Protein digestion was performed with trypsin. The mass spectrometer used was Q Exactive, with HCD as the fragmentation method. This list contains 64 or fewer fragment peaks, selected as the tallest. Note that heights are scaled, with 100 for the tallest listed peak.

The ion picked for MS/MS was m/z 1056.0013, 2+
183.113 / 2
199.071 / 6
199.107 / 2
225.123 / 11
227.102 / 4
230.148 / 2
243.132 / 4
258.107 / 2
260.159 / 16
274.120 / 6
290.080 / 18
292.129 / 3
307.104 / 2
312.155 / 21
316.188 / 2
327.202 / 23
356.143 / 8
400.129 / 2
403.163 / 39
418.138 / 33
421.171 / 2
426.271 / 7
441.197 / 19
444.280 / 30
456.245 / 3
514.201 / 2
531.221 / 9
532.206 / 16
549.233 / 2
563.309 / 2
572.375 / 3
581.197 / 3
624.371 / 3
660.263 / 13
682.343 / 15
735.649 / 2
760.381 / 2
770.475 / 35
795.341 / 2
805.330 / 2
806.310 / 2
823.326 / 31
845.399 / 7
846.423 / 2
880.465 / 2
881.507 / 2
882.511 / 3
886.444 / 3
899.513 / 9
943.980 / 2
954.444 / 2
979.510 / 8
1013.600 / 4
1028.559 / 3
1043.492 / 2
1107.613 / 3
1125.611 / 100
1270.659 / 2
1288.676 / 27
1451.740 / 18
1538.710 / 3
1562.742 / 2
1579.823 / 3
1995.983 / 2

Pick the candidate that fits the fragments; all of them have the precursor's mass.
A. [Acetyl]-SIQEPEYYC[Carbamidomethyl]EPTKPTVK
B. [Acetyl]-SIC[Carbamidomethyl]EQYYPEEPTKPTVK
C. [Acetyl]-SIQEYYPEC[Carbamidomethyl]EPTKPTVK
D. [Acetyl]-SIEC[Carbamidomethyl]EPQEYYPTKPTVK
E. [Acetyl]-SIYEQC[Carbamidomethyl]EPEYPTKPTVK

Choose B, [Acetyl]-SIC[Carbamidomethyl]EQYYPEEPTKPTVK. b and y ions matched: 5 for A, 14 for B, 5 for C, 6 for D and 6 for E.

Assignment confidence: 99%
What each peak is:
444.280 → y4
572.375 → y5
770.475 → y7
899.513 → y8
1028.559 → y9
1125.611 → y10
563.309 → y10++
1288.676 → y11
1451.740 → y12
243.132 → b2
403.163 → b3
532.206 → b4
660.263 → b5
823.326 → b6
426.271 → y4-H2O
881.507 → y8-H2O
1270.659 → y11-H2O
225.123 → b2-H2O
199.107 → int(PT)
227.102 → int(PE)
230.148 → int(TK)
258.107 → int(EQ)
274.120 → int(IC[Carbamidomethyl])
290.080 → int(C[Carbamidomethyl]E)
292.129 → int(QY)
327.202 → int(PTK)
356.143 → int(PEE)
400.129 → int(C[Carbamidomethyl]EQ-H2O)
418.138 → int(C[Carbamidomethyl]EQ)
421.171 → int(EQY)
456.245 → int(EPTK)
531.221 → int(IC[Carbamidomethyl]EQ)
581.197 → int(C[Carbamidomethyl]EQY)
624.371 → int(PTKPTV)
682.343 → int(PEEPTK)